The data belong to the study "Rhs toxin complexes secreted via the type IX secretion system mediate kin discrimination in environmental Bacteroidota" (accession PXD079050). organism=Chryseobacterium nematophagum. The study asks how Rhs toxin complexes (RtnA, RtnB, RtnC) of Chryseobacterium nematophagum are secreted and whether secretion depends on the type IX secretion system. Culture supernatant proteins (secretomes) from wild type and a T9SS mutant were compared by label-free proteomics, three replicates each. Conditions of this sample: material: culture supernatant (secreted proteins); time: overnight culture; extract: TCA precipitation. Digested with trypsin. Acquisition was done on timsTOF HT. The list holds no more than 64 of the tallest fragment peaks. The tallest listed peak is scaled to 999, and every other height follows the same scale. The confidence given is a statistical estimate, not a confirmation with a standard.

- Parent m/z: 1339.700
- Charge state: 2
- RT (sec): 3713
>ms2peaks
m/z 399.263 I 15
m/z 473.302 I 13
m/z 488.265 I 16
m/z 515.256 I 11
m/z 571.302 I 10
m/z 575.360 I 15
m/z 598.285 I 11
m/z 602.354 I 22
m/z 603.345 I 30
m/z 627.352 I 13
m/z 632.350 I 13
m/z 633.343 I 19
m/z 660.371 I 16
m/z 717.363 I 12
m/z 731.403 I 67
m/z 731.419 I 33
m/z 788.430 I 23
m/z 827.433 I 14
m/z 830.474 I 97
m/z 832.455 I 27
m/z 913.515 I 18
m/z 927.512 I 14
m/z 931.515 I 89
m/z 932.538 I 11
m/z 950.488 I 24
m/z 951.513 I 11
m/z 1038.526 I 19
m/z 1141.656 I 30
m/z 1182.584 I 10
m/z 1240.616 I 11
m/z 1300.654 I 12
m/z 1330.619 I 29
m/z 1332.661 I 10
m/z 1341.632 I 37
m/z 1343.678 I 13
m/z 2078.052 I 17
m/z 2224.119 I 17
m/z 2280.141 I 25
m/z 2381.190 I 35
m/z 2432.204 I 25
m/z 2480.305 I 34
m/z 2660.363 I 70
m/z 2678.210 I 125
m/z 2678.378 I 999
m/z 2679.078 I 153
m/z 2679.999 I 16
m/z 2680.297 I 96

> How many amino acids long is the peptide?
Length: 25 residues.

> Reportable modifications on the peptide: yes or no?
No reportable modification.

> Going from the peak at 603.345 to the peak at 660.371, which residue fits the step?
That is a gap of 57.026, so it matches glycine (G) (residue mass 57.021).

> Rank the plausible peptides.
VVVTGFGAVTPIGNNATEYWENLVK
Match confidence: 0.99

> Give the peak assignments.
b4 (399.263); y4 (473.302); y5 (602.354); b6 (603.345); b7 (660.371); b8 (731.403); y6 (788.430); b9 (830.474); b10-18 (913.515); b10 (931.515); y19^2 (1038.526); b12 (1141.656); y22-17^2 (1182.584); y23^2 (1240.616); y21 (2280.141); y22 (2381.190); p (2678.378)